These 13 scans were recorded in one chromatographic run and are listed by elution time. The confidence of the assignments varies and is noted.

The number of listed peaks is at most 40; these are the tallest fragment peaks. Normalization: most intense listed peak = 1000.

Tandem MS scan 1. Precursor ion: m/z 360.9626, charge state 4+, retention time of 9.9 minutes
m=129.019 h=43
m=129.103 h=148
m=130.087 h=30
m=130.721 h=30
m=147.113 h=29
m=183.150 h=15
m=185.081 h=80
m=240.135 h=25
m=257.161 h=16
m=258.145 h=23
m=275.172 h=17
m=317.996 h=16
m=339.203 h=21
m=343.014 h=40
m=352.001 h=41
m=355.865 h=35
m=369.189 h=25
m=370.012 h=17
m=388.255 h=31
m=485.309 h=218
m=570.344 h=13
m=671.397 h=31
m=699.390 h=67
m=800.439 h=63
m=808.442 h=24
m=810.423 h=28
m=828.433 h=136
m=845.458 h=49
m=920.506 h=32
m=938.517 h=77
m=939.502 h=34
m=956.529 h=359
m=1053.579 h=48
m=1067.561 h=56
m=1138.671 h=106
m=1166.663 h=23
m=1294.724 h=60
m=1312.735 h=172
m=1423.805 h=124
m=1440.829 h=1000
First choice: RRKEEEKPLQK
Assignment confidence: near certain, 99%
Monoisotopic mass: 1439.8209 Da
Mass error: +0.3 ppm
Protein: Telomere-associated protein RIF1 (RIF1, Q5UIP0)
Residues: 1443-1453
Residues whose order the peaks leave open: R1-E4
Fragment assignments:
1440.829 → precursor
956.529 → b7
485.309 → y4
129.103 → y1-H2O
828.433 → b6
1138.671 → a9
938.517 → b7-H2O
699.390 → b5
800.439 → a6
1294.724 → b10
1053.579 → b8
939.502 → b7-NH3
671.397 → a5
388.255 → y3
130.087 → y1-NH3
147.113 → y1
810.423 → b6-H2O
1166.663 → b9
258.145 → y2-NH3
339.203 → internal PLQ
275.172 → y2
257.161 → y2-H2O
570.344 → b4

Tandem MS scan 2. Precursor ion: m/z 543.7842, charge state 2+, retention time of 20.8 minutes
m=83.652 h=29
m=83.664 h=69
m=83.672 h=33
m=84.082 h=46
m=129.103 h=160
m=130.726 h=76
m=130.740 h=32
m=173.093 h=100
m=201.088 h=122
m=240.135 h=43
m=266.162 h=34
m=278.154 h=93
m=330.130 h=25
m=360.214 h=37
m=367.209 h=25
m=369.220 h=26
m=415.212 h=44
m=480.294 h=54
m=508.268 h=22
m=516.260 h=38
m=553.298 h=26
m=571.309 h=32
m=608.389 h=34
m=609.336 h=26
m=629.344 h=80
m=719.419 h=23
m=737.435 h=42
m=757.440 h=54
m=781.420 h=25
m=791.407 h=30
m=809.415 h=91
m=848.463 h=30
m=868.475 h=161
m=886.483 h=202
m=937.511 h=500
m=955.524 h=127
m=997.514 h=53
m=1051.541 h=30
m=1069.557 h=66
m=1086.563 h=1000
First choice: AEEKLTHKM
Assignment confidence: near certain, 99%
Monoisotopic mass: 1085.5539 Da
Mass error: -0.1 ppm
Protein: Stathmin (STMN1, P16949)
Residues: 97-105
Residues whose order the peaks leave open: none
Fragment assignments:
1086.563 → precursor
937.511 → b8
886.483 → y7
868.475 → y7-H2O
201.088 → b2
173.093 → a2
278.154 → y2
809.415 → b7
629.344 → y5
480.294 → internal KLTH
757.440 → y6
997.514 → y8-H2O
84.082 → imm(K-NH3)
415.212 → y3
516.260 → y4
266.162 → internal HK
571.309 → b5
791.407 → b7-H2O
553.298 → b5-H2O
781.420 → a7
330.130 → b3
367.209 → internal THK
508.268 → y8 2+

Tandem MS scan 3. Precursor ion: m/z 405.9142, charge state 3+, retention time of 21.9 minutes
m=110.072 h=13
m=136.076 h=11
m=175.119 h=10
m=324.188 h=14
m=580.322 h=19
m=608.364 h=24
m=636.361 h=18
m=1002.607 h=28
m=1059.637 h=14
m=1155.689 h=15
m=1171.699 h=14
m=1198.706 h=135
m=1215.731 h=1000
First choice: GRISERLKTR
Assignment confidence: toss-up, 60%
Lower-ranked matches: none of these (toss-up, 40%)
Fragment assignments:
1215.731 → precursor
1002.607 → y8
608.364 → precursor 2+
175.119 → y1

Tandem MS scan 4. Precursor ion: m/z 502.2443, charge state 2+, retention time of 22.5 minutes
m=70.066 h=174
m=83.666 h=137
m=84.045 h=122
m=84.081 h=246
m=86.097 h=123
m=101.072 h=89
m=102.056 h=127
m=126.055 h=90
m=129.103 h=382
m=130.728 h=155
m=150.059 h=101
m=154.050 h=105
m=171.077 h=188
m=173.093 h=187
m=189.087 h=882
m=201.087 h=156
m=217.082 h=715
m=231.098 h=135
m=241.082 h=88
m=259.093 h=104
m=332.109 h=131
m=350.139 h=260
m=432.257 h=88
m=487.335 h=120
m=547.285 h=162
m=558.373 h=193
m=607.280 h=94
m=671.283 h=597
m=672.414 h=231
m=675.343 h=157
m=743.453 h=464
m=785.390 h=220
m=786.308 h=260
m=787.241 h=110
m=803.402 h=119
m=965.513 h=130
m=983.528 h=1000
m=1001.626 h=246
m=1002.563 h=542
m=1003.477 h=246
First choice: AEQQDSGRL
Assignment confidence: very likely, 90%
Monoisotopic mass: 1002.4730 Da
Mass error: +1.0 ppm
Protein: Cell cycle and apoptosis regulator protein 2 (CCAR2, Q8N163)
Residues: 819-827
Residues whose order the peaks leave open: A1-E2, S6-L9
Fragment assignments:
1003.477 → precursor
785.390 → y7-H2O
173.093 → a2
547.285 → y5
675.343 → y6
201.087 → b2
102.056 → imm(E)
86.097 → imm(L/I)
84.045 → imm(E-H2O)
803.402 → y7
101.072 → imm(Q)
432.257 → y4
Likely interfering peptide: EEANAARKL, 2+, precursor 501.27. Ions: b2 259.093, y4 487.335, y5 558.373, y6 672.414, y7 743.453

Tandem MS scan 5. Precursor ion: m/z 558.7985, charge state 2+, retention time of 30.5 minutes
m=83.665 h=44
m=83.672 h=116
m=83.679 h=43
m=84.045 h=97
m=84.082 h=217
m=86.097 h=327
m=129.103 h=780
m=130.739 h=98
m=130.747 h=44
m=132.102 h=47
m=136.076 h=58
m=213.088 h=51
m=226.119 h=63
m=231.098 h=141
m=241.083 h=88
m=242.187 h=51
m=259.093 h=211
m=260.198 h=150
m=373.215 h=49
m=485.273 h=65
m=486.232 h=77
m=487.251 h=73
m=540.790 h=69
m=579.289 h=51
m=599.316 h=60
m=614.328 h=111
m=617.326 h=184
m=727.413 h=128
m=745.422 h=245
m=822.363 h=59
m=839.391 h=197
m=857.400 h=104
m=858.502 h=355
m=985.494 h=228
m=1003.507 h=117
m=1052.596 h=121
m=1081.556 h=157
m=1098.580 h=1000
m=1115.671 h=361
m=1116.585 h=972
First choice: EEIKNQDKL
Assignment confidence: near certain, 99%
Monoisotopic mass: 1115.5823 Da
Mass error: +0.2 ppm
Protein: Centriolin (CNTRL, Q7Z7A1)
Residues: 298-306
Residues whose order the peaks leave open: N5-D7
Fragment assignments:
1116.585 → precursor
858.502 → y7
86.097 → imm(L/I)
745.422 → y6
985.494 → b8
84.082 → imm(K-NH3)
259.093 → b2
839.391 → b7-H2O
617.326 → y5
260.198 → y2
231.098 → a2
727.413 → y6-H2O
857.400 → b7
84.045 → imm(E-H2O)
241.083 → b2-H2O
486.232 → internal KNQD
485.273 → y4-H2O
599.316 → y5-H2O
242.187 → y2-H2O
373.215 → y6 2+
132.102 → y1

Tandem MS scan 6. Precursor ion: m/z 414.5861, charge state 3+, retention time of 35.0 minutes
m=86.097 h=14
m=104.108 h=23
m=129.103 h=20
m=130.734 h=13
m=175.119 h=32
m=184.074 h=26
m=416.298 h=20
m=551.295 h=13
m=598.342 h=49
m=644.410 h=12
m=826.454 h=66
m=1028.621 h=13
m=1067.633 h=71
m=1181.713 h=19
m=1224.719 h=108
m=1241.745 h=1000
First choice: GRIRDIDLKR
Assignment confidence: very likely, 90%
Monoisotopic mass: 1240.7364 Da
Mass error: +0.1 ppm
Protein: Serine/arginine-rich splicing factor 5 (SRSF5, Q13243)
Residues: 28-37
Residues whose order the peaks leave open: G1-R2, I3-D5, I6-D7, L8-K9
Fragment assignments:
1241.745 → precursor
1067.633 → b9
826.454 → b7
598.342 → b5
175.119 → y1
416.298 → y3
86.097 → imm(L/I)
1028.621 → y8
644.410 → y5

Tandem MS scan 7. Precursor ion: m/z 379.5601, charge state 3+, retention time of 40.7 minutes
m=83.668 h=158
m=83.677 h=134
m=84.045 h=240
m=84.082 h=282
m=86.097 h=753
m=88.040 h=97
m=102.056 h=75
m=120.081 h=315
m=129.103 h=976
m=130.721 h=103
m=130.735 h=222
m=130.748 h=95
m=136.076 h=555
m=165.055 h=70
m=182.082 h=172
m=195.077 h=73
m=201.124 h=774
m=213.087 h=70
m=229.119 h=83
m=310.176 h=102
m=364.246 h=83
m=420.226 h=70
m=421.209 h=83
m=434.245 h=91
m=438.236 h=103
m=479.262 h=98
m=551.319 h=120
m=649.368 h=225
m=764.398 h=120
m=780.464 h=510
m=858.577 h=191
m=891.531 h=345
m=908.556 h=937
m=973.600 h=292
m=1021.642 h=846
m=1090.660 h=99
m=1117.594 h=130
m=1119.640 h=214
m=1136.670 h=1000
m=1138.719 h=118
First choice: DLKTKIQKY
Assignment confidence: near certain, 98%
Monoisotopic mass: 1135.6601 Da
Mass error: -1.4 ppm
Protein: CASP8 and FADD-like apoptosis regulator (CFLAR, O15519)
Residues: 163-171
Residues whose order the peaks leave open: T4-K5
Fragment assignments:
1136.670 → precursor
908.556 → y7
1021.642 → y8
201.124 → a2
86.097 → imm(L/I)
136.076 → imm(Y)
780.464 → y6
891.531 → y7-NH3
84.082 → imm(K-NH3)
84.045 → imm(Q-NH3)
182.082 → y1
551.319 → y4
438.236 → y3
310.176 → y2
88.040 → a1
229.119 → b2
421.209 → y3-NH3
420.226 → y3-H2O

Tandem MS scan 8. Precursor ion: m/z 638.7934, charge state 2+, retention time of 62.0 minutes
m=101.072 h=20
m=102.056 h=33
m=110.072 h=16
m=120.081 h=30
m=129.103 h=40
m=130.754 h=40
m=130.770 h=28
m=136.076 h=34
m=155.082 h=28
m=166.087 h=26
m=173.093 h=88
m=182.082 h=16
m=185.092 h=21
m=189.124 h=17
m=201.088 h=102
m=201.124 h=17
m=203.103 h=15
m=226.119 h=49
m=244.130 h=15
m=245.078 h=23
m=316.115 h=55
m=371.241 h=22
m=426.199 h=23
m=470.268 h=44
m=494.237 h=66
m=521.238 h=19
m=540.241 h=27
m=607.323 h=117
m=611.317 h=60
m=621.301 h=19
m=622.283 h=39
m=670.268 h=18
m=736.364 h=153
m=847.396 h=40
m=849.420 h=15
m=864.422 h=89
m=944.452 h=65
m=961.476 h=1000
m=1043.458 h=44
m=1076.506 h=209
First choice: AEDPQELRDGF
Assignment confidence: near certain, 99%
Monoisotopic mass: 1275.5731 Da
Mass error: -0.7 ppm
Protein: Cell division cycle and apoptosis regulator protein 1 (CCAR1, Q8IX12)
Residues: 468-478
Residues whose order the peaks leave open: A1-E2, R8-G10
Fragment assignments:
961.476 → y8
1076.506 → y9
736.364 → y6
607.323 → y5
201.088 → b2
864.422 → y7
173.093 → a2
494.237 → y4
944.452 → y8-NH3
316.115 → b3
226.119 → internal PQ
847.396 → y7-NH3
102.056 → imm(E)
120.081 → imm(F)
166.087 → y1
245.078 → internal ED
101.072 → imm(Q)
670.268 → b6

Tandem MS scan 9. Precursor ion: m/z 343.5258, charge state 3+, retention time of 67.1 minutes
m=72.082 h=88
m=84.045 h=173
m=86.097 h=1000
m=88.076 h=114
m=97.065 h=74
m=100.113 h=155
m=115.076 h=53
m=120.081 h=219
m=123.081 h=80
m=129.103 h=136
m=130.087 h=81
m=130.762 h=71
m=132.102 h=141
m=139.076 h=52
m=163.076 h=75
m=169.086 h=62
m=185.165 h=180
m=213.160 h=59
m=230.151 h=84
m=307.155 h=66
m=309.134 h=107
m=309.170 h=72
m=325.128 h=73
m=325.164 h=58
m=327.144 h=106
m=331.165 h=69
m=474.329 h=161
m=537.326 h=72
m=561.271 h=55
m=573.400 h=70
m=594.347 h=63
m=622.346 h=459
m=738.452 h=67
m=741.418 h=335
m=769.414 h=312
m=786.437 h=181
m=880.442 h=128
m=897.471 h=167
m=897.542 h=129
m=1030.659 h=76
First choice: GRITHGFQL
Assignment confidence: very likely, 85%
Lower-ranked matches: none of these (long shot, 15%)
Monoisotopic mass: 1027.5563 Da
Mass error: -0.7 ppm
Protein: CCR4-NOT transcription complex subunit 6-like (CNOT6L, Q96LI5)
Residues: 458-466
Residues whose order the peaks leave open: G1-G6
Fragment assignments:
86.097 → imm(L/I)
622.346 → b6
741.418 → a7
769.414 → b7
120.081 → imm(F)
84.045 → imm(Q-NH3)
897.471 → b8
132.102 → y1
880.442 → b8-NH3
594.347 → a6

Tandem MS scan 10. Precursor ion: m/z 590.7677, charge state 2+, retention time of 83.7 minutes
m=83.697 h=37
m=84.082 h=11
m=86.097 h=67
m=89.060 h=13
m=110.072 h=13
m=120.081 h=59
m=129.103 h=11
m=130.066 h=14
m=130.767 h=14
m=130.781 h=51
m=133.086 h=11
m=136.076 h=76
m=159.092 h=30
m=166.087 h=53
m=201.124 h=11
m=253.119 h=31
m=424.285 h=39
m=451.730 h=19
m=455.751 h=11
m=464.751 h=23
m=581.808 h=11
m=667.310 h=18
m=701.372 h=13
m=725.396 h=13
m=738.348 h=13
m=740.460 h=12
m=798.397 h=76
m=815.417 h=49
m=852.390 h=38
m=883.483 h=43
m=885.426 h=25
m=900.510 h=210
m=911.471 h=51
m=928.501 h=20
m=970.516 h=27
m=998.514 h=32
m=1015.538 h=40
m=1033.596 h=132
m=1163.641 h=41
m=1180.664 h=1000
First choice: HEASELANYF
Assignment confidence: very likely, 90%
Monoisotopic mass: 1179.5197 Da
Mass error: +1.0 ppm
Protein: Zinc finger and BTB domain-containing protein 44 (ZBTB44, Q8NCP5)
Residues: 511-520
Residues whose order the peaks leave open: H1-L6
Fragment assignments:
136.076 → imm(Y)
86.097 → imm(L/I)
120.081 → imm(F)
166.087 → y1
852.390 → b8
667.310 → b6
110.072 → imm(H)
738.348 → b7

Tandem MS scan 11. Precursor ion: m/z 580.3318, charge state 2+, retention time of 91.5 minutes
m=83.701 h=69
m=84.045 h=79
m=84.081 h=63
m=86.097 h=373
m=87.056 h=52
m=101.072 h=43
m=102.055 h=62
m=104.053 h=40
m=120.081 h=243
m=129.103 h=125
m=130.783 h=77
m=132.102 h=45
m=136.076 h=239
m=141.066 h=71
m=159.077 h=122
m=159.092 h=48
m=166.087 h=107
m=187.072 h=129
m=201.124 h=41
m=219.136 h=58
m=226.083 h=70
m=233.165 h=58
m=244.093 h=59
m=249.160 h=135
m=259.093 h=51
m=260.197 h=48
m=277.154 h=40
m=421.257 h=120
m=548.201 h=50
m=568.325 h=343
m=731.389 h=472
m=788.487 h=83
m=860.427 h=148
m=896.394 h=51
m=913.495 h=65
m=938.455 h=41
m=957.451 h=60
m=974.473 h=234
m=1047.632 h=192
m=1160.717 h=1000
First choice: EEISTLVQKL
Assignment confidence: very likely, 90%
Monoisotopic mass: 1158.6496 Da
Mass error: -0.5 ppm
Protein: Large ribosomal subunit protein mL43 (MRPL43, Q8N983)
Residues: 95-104
Residues whose order the peaks leave open: S4-Q8
Fragment assignments:
86.097 → imm(L/I)
788.487 → y7
84.045 → imm(E-H2O)
84.081 → imm(K-NH3)
102.055 → a1
259.093 → b2
260.197 → y2
132.102 → y1
101.072 → imm(Q)
Likely interfering peptide: GENEYFRVF, 2+, precursor 580.77. Ions: y1 166.087, b2 187.072, y3 421.257, y4 568.325, y5 731.389, y6 860.427, b7 896.394, y7 974.473

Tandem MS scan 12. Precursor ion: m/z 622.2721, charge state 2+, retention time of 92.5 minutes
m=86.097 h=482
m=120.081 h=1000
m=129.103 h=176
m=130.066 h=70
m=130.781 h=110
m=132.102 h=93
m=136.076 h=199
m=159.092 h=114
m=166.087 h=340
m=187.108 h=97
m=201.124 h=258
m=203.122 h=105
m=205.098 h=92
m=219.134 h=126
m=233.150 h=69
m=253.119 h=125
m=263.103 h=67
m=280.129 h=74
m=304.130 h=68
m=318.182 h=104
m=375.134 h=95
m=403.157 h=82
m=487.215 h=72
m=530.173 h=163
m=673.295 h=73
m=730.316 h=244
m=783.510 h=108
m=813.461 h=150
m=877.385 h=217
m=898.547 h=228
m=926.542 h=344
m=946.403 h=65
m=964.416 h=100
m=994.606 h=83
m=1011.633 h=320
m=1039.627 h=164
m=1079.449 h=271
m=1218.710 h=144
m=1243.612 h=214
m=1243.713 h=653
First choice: KENDWGFSNF
Assignment confidence: near certain, 99%
Monoisotopic mass: 1242.5306 Da
Mass error: -0.7 ppm
Protein: Ubiquitin carboxyl-terminal hydrolase 7 (USP7, Q93009)
Residues: 161-170
Residues whose order the peaks leave open: K1-D4
Fragment assignments:
120.081 → imm(F)
166.087 → y1
730.316 → b6
877.385 → b7
159.092 → imm(W)
964.416 → b8
280.129 → y2
673.295 → b5
487.215 → b4
263.103 → y2-NH3
946.403 → b8-H2O

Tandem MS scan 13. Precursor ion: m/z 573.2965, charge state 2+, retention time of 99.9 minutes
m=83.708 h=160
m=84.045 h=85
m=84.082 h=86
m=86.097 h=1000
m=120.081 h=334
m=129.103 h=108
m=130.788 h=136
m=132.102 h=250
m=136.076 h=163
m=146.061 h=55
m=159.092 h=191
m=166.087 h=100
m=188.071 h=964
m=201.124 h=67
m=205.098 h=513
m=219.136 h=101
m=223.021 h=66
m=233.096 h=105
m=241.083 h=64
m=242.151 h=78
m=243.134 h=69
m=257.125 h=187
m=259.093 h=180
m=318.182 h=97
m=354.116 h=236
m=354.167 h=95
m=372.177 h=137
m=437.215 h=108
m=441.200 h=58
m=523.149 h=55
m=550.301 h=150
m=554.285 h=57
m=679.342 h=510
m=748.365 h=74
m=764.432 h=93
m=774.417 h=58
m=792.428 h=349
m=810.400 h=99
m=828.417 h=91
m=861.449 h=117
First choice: EEILQQSLW
Assignment confidence: near certain, 99%
Monoisotopic mass: 1144.5764 Da
Mass error: +1.8 ppm
Protein: Dynamin-like GTPase OPA1, mitochondrial (OPA1, O60313)
Residues: 617-625
Residues whose order the peaks leave open: L4-S7
Fragment assignments:
86.097 → imm(L/I)
205.098 → y1
159.092 → imm(W)
259.093 → b2
372.177 → b3
810.400 → b7-H2O
318.182 → y2
354.167 → b3-H2O
828.417 → b7
84.045 → imm(E-H2O)
241.083 → b2-H2O
774.417 → y6

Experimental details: In terms of species, the sample is from Homo sapiens. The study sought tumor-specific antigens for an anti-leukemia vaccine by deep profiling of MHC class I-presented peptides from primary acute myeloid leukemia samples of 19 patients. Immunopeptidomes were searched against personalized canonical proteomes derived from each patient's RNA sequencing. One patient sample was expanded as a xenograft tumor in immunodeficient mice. Experimental condition: material: xenograft tumor from NSG mouse; clinical group: acute myeloid leukemia; extract: MHC class I peptides. Undigested sample; no protease applied. What were the spectra measured on? Q Exactive HF.